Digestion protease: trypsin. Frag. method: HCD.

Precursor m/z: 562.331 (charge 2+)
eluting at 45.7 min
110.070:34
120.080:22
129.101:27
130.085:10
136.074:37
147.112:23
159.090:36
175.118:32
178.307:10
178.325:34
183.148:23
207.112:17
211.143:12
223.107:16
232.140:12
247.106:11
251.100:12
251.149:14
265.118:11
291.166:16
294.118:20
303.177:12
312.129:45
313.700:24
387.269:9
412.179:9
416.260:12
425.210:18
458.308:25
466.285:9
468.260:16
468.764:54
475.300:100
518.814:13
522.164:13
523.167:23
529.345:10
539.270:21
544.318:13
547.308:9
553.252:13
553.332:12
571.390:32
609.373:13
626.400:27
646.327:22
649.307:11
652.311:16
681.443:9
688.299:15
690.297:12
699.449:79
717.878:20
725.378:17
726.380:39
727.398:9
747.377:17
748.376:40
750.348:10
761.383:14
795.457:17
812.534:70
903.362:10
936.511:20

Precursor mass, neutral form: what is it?
1122.647 Da, i.e. (m/z − 1.00728) × 2.

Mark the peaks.
Imm-H 110.070, y1 175.118, b3-H2O 294.118, b3 312.129, y3 387.269, b4 425.210, y4 458.308, y8 2+ 475.300, y9 2+ 518.814, precursor-H2O 2+ 553.332, y5 571.390, y6 699.449, y7 812.534

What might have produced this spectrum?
{"SSHLQLAIVR": 0.99}

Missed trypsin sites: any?
The peptide contains none.

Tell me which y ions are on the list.
y1, y3, y4, y5, y6, y7, y8 and y9.